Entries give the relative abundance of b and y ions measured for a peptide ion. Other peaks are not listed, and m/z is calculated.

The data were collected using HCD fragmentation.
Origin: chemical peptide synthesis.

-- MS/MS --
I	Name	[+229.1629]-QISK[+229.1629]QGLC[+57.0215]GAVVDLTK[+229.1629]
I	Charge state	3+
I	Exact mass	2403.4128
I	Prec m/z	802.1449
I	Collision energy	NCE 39
358.229 | 0.660 [b1] / 376.276 | 0.780 [y1] / 458.305 | 0.160 [b4++] /
471.313 | 0.290 [b2] / 477.323 | 0.540 [y2] / 522.334 | 0.290 [b5++] /
550.845 | 0.380 [b6++] / 558.345 | 0.110 [b3] / 590.407 | 0.790 [y3] /
607.387 | 0.360 [b7++] / 687.402 | 0.400 [b8++] / 705.434 | 0.620 [y4] /
715.913 | 0.660 [b9++] / 751.432 | 1.000 [b10++] / 800.966 | 0.420 [b11++] /
804.503 | 0.550 [y5] / 850.500 | 0.130 [b12++] / 903.571 | 0.200 [y6] /
908.014 | 0.510 [b13++] / 915.603 | 0.050 [b4] / 964.556 | 0.050 [b14++] /
967.561 | 0.130 [y14++] / 974.608 | 0.060 [y7] / 1024.103 | 0.110 [y15++] /
1031.630 | 0.140 [y8] / 1191.661 | 0.130 [y9] / 1361.766 | 0.050 [y11]

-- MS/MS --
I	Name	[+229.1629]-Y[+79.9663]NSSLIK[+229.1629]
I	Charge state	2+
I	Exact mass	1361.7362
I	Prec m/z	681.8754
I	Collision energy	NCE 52
376.276 | 1.000 [y1] / 473.200 | 0.660 [b1] / 489.360 | 0.280 [y2] /
587.243 | 0.410 [b2] / 674.275 | 0.160 [b3] / 761.307 | 0.150 [b4]

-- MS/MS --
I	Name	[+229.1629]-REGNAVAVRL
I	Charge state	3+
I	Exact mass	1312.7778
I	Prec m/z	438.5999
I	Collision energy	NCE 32
132.102 | 0.170 [y1] / 193.639 | 0.110 [b1++] / 258.161 | 0.120 [b2++] /
343.693 | 0.190 [b4++] / 379.211 | 0.240 [b5++] / 387.271 | 0.130 [y3] /
428.746 | 0.360 [b6++] / 458.309 | 0.970 [y4] / 464.264 | 1.000 [b7++] /
464.764 | 0.400 [y9++] / 513.798 | 0.440 [b8++] / 557.377 | 0.310 [y5] /
628.414 | 0.160 [y6] / 927.521 | 0.090 [b7] / 928.521 | 0.070 [y9]

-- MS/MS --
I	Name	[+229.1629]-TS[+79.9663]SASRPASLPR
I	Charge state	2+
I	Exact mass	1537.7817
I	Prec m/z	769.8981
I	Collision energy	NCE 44
175.119 | 1.000 [y1] / 272.172 | 0.660 [y2] / 331.218 | 0.470 [b1] /
385.256 | 0.160 [y3] / 472.288 | 0.120 [y4] / 477.778 | 0.060 [y9++] /
521.294 | 0.110 [y10++] / 543.325 | 0.050 [y5] / 640.378 | 0.840 [y6]

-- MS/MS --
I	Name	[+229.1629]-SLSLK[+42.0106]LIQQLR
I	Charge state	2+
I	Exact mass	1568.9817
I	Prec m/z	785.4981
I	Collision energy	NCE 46
175.119 | 0.750 [y1] / 288.203 | 0.170 [y2] / 317.202 | 0.820 [b1] /
400.758 | 0.070 [b5++] / 416.262 | 0.070 [y3] / 430.286 | 0.400 [b2] /
517.318 | 0.630 [b3] / 544.320 | 0.160 [y4] / 630.402 | 0.520 [b4] /
657.404 | 0.130 [y5] / 770.488 | 0.130 [y6] / 800.508 | 1.000 [b5] /
913.592 | 0.300 [b6] / 940.594 | 0.110 [y7] / 1140.710 | 0.070 [y9]